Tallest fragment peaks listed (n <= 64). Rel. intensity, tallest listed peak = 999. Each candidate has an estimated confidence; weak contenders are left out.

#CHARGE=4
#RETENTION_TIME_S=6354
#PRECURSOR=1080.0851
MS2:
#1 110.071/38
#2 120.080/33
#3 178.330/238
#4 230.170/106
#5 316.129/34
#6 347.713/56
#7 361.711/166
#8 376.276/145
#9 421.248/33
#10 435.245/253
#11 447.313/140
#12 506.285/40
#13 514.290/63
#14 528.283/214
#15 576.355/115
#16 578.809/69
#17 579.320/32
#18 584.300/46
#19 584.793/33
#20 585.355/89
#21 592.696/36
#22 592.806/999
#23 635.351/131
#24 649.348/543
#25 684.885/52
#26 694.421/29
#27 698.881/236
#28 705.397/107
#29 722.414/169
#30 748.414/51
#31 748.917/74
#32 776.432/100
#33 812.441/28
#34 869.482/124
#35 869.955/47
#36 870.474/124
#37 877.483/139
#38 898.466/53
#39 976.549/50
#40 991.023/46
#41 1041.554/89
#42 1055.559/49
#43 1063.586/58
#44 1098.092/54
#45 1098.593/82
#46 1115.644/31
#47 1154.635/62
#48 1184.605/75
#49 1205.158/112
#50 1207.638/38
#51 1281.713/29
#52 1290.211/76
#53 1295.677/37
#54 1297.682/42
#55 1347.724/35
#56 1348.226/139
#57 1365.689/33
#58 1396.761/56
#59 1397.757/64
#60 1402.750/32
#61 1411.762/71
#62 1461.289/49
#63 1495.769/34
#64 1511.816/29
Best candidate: (+229.16)-QLNHFWEIVVQDGITLITK(+229.16)EEASGSSVTAEEAK(+229.16)
Probability correct: 98%
Other candidates: none found
PTMs: a TMT 6/10/11-plex tag on the N-terminus, a TMT 6/10/11-plex tag on K19 and a TMT 6/10/11-plex tag on K33 | Elemental formula: C184[13C]12H313N44[15N]3O61 | Theoretical neutral mass: 4316.3149 Da | Matched intensity: 80% | Backbone bonds with an ion: 25 of 32 | From protein: X-ray repair cross-complementing protein 5 (XRCC5, P13010) | Residues: 670-702 | Residues whose order the peaks leave open: Q1-N3, K19-S23, G24-S25
Matched peaks: 110.071 imm. H, 120.080 imm. F, 230.170 tag ion, 316.129 WE internal, 361.711 b4^2, 376.276 y1, 435.245 b5^2, 447.313 y2, 528.283 b6^2, 576.355 y3, 585.355 b3, 592.806 b7^2, 649.348 b8^2, 694.421 a4, 698.881 b9^2, 705.397 y4, 722.414 b4, 748.414 b10^2, 748.917 b10^2 M+1, 776.432 y5, 812.441 b11^2, 869.482 b5, 869.955 b12^2, 877.483 y6, 898.466 b13^2, 976.549 y7, 991.023 y15^2, 1041.554 y16^2, 1055.559 b6, 1063.586 y8, 1098.092 y17^2, 1098.593 y17^2 M+1, 1154.635 y18^2, 1184.605 b7, 1205.158 y19^2, 1207.638 y10, 1290.211 y21^2, 1297.682 b8, 1347.724 y22^2, 1396.761 b9, 1397.757 b9 M+1, 1402.750 y23-18^2, 1411.762 y23^2, 1461.289 y24^2

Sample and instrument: Material from Homo sapiens was analysed. Recorded for this sample: material: cultured cells. Protein cleavage by trypsin. Acquisition: HCD on Orbitrap Fusion Lumos.